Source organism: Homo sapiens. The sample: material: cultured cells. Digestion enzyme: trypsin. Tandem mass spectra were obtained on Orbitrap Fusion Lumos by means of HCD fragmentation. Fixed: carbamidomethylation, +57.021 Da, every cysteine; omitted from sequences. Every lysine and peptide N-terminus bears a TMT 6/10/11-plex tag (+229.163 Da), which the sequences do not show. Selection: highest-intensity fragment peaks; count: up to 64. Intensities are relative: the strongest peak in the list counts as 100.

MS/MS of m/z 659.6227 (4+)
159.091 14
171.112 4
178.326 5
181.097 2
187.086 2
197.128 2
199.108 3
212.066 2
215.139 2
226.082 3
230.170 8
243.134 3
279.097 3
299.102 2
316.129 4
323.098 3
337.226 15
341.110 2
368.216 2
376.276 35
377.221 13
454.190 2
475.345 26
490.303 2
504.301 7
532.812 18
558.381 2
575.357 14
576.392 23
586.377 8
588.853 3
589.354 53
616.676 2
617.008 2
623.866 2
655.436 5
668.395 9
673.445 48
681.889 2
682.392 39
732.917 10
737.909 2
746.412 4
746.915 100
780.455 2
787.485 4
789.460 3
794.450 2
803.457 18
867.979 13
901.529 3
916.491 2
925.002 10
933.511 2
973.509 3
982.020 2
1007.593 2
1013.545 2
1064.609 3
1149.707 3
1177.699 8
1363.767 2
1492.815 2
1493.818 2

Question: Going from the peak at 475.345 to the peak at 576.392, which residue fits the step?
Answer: The distance between the peaks is 101.047, which fits the residue mass of threonine (T), 101.048.

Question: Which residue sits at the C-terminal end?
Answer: K = lysine.

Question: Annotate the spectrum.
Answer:
| m/z | ion |
|---|---|
| 376.276 | y1 +K |
| 475.345 | y2 +V |
| 576.392 | y3 +T |
| 673.445 | y4 +P |
| 337.226 | y4^2 |
| 787.485 | y5 +N |
| 901.529 | y6 +N |
| 1007.593 | b5 |
| 504.301 | b5^2 |
| 1064.609 | b6 +G |
| 532.812 | b6^2 |
| 1177.699 | b7 +L |
| 589.354 | b7^2 |
| 1363.767 | b8 +W |
| 682.392 | b8^2 |
| 1492.815 | b9 +E |
| 746.915 | b9^2 |
| 803.457 | b10^2 +I |
| 867.979 | b11^2 +E |
| 925.002 | b12^2 +N |
| 982.020 | b13^2 +N |
| 558.381 | y3-H2O |
| 655.436 | y4-H2O |
| 1013.545 | y7-NH3 |
| 737.909 | b9-H2O^2 |
| 794.450 | b10-H2O^2 |
| 916.491 | b12-NH3^2 |
| 973.509 | b13-NH3^2 |
| 1149.707 | a7 |
| 171.112 | internal GL |
| 181.097 | internal PT-H2O |
| 199.108 | internal PT |
| 215.139 | internal EI-CO |
| 243.134 | internal EI |
| 316.129 | internal WE |
| 159.091 | imm W |
| 230.170 | intact tag |
| 1493.818 | b9 M+1 |

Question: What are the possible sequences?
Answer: {"KGFSEGLWEIENNPTVK": 0.99}

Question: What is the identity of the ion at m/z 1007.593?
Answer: What appears at m/z 1007.593 is b5, namely the first 5 residues (KGFSE), charge 1+.

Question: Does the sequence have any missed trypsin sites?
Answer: 1 altogether: after K1.